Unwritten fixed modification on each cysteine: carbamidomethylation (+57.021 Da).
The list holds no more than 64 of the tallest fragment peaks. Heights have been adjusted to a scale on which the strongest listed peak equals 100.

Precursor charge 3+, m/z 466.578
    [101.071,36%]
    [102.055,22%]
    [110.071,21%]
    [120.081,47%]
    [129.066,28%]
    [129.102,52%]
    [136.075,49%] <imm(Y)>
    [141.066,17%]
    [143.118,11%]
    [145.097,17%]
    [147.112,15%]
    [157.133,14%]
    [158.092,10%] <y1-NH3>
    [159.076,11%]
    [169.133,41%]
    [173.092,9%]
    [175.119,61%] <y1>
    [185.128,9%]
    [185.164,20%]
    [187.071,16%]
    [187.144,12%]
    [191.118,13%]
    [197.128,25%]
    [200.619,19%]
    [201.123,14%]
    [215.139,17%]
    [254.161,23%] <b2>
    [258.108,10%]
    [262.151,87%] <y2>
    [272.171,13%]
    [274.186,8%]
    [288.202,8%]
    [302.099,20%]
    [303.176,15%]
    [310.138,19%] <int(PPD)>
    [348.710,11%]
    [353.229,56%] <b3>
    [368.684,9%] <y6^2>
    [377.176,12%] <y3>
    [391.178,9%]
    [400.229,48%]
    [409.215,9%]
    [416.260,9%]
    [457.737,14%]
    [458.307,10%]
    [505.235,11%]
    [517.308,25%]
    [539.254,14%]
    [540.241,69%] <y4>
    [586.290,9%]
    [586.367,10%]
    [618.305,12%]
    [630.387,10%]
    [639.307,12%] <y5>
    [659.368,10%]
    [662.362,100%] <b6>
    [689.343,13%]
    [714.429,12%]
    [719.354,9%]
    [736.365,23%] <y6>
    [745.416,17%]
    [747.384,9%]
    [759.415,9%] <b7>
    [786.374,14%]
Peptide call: RPVPPDPVYN[Deamidated]SR
Confidence in the match: very strong
Other candidates: none
PTMs: deamidation on N10
Bonds covered: 8 of 11
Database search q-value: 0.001
Neutral mass: 1396.712 Da
Stretches of unproven order: R1-P2, P4-D6

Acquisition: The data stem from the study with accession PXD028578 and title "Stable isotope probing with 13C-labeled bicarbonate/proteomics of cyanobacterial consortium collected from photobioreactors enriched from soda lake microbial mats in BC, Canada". Source organism: Phormidium sp. OSCR. Experimental condition: material: cell pellet; treatment: 13C-bicarbonate (2% 13C); setting: stirred photobioreactor, 16:8 h light:dark. The enzyme used for digestion was trypsin. Mass spectrometer: Q Exactive. Fragmentation method: HCD.